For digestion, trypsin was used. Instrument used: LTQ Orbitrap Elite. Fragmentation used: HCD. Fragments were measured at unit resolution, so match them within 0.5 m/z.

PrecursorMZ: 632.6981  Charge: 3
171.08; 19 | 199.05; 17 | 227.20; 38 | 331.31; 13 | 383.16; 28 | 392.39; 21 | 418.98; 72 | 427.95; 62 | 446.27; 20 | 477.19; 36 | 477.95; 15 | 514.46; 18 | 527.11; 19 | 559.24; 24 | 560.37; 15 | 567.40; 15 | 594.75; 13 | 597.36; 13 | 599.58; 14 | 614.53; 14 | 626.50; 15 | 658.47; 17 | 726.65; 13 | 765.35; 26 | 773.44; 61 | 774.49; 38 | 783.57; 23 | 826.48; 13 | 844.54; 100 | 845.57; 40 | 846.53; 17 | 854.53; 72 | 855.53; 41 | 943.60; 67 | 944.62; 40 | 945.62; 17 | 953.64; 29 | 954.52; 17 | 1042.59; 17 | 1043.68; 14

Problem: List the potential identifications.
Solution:
1. GAGKLPTASAVVADVIDIAK | 99%

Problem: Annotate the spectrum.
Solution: y3 (331.31); b9++ (392.39); b10-H2O++ (418.98); b10++ (427.95); y4 (446.27); b11++ (477.19); b12++ (527.11); y6 (658.47); y7 (773.44); y7 isotope (774.49); b9 or b17++ (783.57); y8-H2O (826.48); y8 (844.54); y8 isotope (845.57); b10 (854.53); b10 isotope (855.53); y9 (943.60); y9 isotope (944.62); b11 (953.64); b11 isotope (954.52); y10 (1042.59); y10 isotope (1043.68)

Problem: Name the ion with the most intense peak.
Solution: The signal at m/z 844.54 is annotated y8: the last 8 residues (ADVIDIAK), charge 1+.

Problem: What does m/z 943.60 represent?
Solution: Peak at m/z 943.60, assigned y9: the last 9 residues (VADVIDIAK), charge 1+.